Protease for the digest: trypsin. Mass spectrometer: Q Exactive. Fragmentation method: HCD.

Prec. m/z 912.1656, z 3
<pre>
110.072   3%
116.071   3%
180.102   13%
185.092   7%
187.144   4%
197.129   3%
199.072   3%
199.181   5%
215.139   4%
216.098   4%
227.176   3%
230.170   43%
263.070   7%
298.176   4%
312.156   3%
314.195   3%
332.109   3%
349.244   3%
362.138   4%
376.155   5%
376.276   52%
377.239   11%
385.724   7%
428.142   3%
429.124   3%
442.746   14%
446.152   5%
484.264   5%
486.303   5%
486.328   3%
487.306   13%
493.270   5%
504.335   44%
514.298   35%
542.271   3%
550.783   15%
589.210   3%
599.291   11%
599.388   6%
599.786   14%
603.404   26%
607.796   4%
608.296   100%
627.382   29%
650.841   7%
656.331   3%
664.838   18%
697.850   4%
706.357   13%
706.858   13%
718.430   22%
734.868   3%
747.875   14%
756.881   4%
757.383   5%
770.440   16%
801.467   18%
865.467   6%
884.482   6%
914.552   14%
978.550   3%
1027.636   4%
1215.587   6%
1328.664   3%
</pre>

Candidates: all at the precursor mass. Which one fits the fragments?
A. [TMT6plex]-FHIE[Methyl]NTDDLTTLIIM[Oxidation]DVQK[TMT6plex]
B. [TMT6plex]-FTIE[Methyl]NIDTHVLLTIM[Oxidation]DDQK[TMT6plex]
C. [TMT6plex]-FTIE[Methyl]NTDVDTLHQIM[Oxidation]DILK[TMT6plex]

It is A, [TMT6plex]-FHIE[Methyl]NTDDLTTLIIM[Oxidation]DVQK[TMT6plex]. Compare the matched b and y ions: 20 for A, 3 for B and 2 for C.

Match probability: 90%
Interpreted peaks: imm(H) 110.072, internal-LT-CO 187.144, internal-LT-H2O 197.129, internal-LI-CO 199.181, internal-LT 215.139, internal-NT 216.098, internal-LI 227.176, intact tag 230.170, internal-M[Oxidation]D 263.070, b3 2+ 314.195, internal-TDD 332.109, a1 349.244, internal-M[Oxidation]DV 362.138, internal-IM[Oxidation]D 376.155, y1 376.276, b1 377.239, b4 2+ 385.724, b5 2+ 442.746, internal-NTDD 446.152, b6-H2O 2+ 484.264, a2 486.303, y2-H2O 486.328, y2-NH3 487.306, b6 2+ 493.270, y2 504.335, b2 514.298, b7-NH3 2+ 542.271, b7 2+ 550.783, b8-H2O 2+ 599.291, a3 599.388, b8-NH3 2+ 599.786, y3 603.404, b8 2+ 608.296, b3 627.382, b9-NH3 2+ 656.331, b9 2+ 664.838, b10-H2O 2+ 706.357, b10-H2O 2+ isotope 706.858, y4 718.430, b11-H2O 2+ 756.881, b11-H2O 2+ isotope 757.383, b4 770.440, y5-CH4SO 801.467, y5 865.467, b5 884.482, y6-CH4SO 914.552, y6 978.550, y7-CH4SO 1027.636, b8 1215.587, b9 1328.664